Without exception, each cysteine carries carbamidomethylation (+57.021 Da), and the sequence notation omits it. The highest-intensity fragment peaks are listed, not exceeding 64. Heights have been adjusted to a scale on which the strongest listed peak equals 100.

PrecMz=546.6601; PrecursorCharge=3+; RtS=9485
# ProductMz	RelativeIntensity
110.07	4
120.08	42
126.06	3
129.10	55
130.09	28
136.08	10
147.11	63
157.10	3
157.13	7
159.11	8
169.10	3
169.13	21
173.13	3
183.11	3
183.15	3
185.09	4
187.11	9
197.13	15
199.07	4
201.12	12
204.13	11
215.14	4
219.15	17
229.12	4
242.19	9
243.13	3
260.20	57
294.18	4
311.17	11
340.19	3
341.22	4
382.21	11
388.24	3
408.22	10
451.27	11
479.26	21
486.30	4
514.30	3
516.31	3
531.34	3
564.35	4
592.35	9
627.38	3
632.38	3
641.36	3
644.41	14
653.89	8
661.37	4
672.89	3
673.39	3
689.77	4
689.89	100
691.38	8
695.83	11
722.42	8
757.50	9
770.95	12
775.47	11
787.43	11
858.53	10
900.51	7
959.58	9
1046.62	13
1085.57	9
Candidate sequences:
  PPVNAISTTLLRDIK: very high
Chemical formula: C73H128N20O22 | Calculated mass: 1636.9512 Da | Error: +4.4 ppm | Share of listed intensity explained: 71% | Order not shown by the fragments: L11-R12
Matched peaks: 129.10 is y1-H2O; 130.09 is y1-NH3; 147.11 is y1; 169.13 is internal-PV-CO; 173.13 is internal-IS-CO; 183.11 is internal-IS-H2O; 197.13 is internal-PV; 201.12 is internal-IS; 215.14 is internal-TL; 229.12 is internal-DI; 242.19 is y2-H2O; 260.20 is y2; 294.18 is b3; 311.17 is internal-PVN; 382.21 is internal-PVNA; 408.22 is b4; 451.27 is a5; 479.26 is b5; 514.30 is y4-NH3; 592.35 is b6; 627.38 is y5-NH3; 632.38 is b12^2; 644.41 is y5; 661.37 is b7-H2O; 672.89 is y12^2; 673.39 is y12^2 isotope; 689.89 is b13^2; 722.42 is y13^2; 757.50 is y6; 770.95 is y14^2; 858.53 is y7; 959.58 is y8; 1046.62 is y9

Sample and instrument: The material is from Homo sapiens. Conditions of this sample: method: Q Exactive, LC-MS/MS. MS/MS fragmentation: HCD.